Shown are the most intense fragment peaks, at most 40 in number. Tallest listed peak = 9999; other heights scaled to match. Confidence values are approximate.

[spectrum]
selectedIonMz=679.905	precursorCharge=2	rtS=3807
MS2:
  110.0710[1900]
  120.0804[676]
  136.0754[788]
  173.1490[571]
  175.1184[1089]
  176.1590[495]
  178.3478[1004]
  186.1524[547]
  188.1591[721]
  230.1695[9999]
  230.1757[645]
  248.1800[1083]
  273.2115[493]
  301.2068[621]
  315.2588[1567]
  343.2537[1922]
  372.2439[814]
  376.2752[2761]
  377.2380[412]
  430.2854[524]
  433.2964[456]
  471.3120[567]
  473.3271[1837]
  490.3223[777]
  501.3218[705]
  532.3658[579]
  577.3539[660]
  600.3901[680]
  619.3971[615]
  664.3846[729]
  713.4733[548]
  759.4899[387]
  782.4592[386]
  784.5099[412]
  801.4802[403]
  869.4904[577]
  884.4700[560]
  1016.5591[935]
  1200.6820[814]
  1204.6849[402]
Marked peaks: imm(F) at 120.08, imm(Y) at 136.08, whole tag at 230.17, a1 at 315.26, b1 at 343.25, y1 at 376.28, b2 at 490.32, y3 at 532.37, b3 at 577.35, y4 at 619.40, y5 at 782.46, y6 at 869.49, b6 at 884.47, y7 at 1016.56
Candidates:
  [+229.1629]-IFSYSGVK[+229.1629] [0.99]
Modifications: a TMT 6/10/11-plex tag on the N-terminus and a TMT 6/10/11-plex tag on K8
Chemical formula: C59[13C]8H105N11[15N]2O16
Backbone bonds with an ion: 7 of 7
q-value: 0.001
Measured neutral mass: 1357.795 Da
Termini: one end was not made by the enzyme

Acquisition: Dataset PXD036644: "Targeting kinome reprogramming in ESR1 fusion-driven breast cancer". Species in the dataset: Homo sapiens and Mus musculus. The sample: material: patient-derived xenograft tumor; clinical group: ER-positive breast cancer; fraction: 05. Digestion of the proteins employed trypsin. The fragmentation method was HCD, and the measurements were made on LTQ Orbitrap.